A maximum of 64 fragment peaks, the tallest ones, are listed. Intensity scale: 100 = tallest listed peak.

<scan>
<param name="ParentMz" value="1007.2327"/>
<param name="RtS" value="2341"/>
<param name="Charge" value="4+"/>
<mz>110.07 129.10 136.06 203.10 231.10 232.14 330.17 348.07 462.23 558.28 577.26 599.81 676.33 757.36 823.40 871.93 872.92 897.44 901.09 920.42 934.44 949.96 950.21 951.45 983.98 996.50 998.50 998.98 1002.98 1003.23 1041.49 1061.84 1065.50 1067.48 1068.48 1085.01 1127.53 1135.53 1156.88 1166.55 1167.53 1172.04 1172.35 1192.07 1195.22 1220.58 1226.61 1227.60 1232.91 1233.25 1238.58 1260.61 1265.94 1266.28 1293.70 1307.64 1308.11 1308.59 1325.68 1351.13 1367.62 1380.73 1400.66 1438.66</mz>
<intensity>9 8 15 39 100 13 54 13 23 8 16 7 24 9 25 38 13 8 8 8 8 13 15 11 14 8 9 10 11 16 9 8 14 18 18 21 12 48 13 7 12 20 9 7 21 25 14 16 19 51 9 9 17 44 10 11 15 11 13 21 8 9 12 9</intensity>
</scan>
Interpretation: TEVIDGVEHFVVSC[Propionamide]GITSDSHPFFTGKNQFVDTEGR 75%; or anything else 25%
Peak identities: H immonium at 110.07 | a2 at 203.10 | b2 at 231.10 | y2 at 232.14 | b3 at 330.17 | y4 at 462.23 | b5 at 558.28 | y5 at 577.26 | y6 at 676.33 | y20^3 at 757.36 | y7 at 823.40 | y15^2 at 871.93 | y24^3 at 901.09 | y8-NH3 at 934.44 | y8 at 951.45 | y17^2 at 983.98 | p-NH3^4 at 1002.98 | p-NH3^4+i at 1003.23 | y18^2 at 1041.49 | y28^3 at 1061.84 | y9 at 1065.50 | y19^2 at 1085.01 | b10 at 1127.53 | y20^2 at 1135.53 | y31^3 at 1156.88 | y21^2 at 1192.07 | y32^3 at 1195.22 | y22^2 at 1220.58 | b11 at 1226.61 | y33^3 at 1232.91 | y33^3+i at 1233.25 | y34^3 at 1265.94 | y34^3+i at 1266.28 | b12 at 1325.68 | y24^2 at 1351.13 | y25^2 at 1400.66

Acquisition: organism=Akkermansia muciniphila ATCC BAA-835. Sample details: strain: MucT (ATCC BAA-835); material: cells; medium: basal medium; treatment: vehicle control; time: 21 h. The peptides result from digestion with trypsin. The mass spectrometer used was Orbitrap Exploris 480, with HCD as the fragmentation method.